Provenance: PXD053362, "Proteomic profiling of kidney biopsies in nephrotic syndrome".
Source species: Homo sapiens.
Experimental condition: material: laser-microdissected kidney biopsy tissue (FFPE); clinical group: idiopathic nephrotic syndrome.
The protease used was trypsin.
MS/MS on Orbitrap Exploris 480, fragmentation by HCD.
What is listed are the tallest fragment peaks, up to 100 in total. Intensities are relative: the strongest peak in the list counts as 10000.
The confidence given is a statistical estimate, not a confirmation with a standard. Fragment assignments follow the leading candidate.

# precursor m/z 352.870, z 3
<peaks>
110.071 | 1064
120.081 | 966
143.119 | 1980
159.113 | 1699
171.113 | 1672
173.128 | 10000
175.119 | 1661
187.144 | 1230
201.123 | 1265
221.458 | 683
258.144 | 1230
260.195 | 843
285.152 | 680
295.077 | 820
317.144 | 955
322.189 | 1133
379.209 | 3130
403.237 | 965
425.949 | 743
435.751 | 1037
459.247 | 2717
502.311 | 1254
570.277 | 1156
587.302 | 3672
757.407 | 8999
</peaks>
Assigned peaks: 175.119 y1+, 322.189 y2+, 459.247 y3+, 587.302 y4+, 757.407 y6+, 379.209 y6++, 435.751 y7++, 570.277 y4-NH3+, 159.113 a2+, 143.119 IG-CO internal, 171.113 IG internal, 173.128 SI-CO internal, 201.123 SI internal, 258.144 SIG internal, 110.071 imm. H, 120.081 imm. F
Best hit: VSIGLQHFR
Probability correct: 99%
PTMs: none | Monoisotopic mass: 1055.5876 Da | Backbone bonds with an ion: 6 of 8 | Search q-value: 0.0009 | Taxon: Homo sapiens | Residues whose order the peaks leave open: V1-S2, G4-L5